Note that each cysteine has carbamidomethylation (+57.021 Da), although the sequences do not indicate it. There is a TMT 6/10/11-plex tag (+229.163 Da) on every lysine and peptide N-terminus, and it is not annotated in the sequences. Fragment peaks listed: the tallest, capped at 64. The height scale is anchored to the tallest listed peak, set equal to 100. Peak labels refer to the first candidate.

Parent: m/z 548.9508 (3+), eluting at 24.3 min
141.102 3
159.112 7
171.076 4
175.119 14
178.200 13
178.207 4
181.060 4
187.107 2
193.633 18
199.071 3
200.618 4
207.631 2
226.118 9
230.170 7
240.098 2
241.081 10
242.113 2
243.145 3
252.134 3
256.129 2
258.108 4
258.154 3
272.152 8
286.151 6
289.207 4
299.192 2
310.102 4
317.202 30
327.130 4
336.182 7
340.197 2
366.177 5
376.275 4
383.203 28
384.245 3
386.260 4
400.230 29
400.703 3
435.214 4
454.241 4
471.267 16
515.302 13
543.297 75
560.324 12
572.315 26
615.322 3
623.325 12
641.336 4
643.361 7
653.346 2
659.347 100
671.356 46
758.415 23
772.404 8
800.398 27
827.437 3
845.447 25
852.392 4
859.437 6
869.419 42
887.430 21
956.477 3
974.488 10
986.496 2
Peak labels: y1 175.119, y3 400.230, y3^2 200.618, y4 471.267, y5 572.315, y6 659.347, y7 758.415, y8 845.447, y9 974.488, b1 317.202, b3 543.297, b4 671.356, b5 800.398, b6 887.430, b7 986.496, y2-NH3 286.151, y3-NH3 383.203, y4-NH3 454.241, y6-H2O 641.336, y8-H2O 827.437, y9-H2O 956.477, b4-H2O 653.346, b6-H2O 869.419, a1 289.207, a2 386.260, a3 515.302, a4 643.361, a5 772.404, a6 859.437, SV-CO internal 159.112, SV internal 187.107, PQ internal 226.118, EQ-H2O internal 240.098, EQ internal 258.108, whole tag 230.170
Peptide call: SPEQESVSTAPQR
Chance of being right: 0.99
Monoisotopic mass: 1643.8318 Da | Intensity explained: 80% | Bonds covered: 10 of 12 | Protein: Spartin (Spart, Q8R1X6) | Taxon: Mus musculus

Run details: Biological source: Mus musculus. Sample details: run type: fraction series; material: liver; genotype: Hlcs floxed; time: 24 h fasted; tmt mix: eGFP-injected control and iCre-injected Hlcs liver knockout; fraction: 16. Proteins were digested with trypsin. The instrument in this experiment was Orbitrap Fusion Lumos; ions were fragmented by HCD.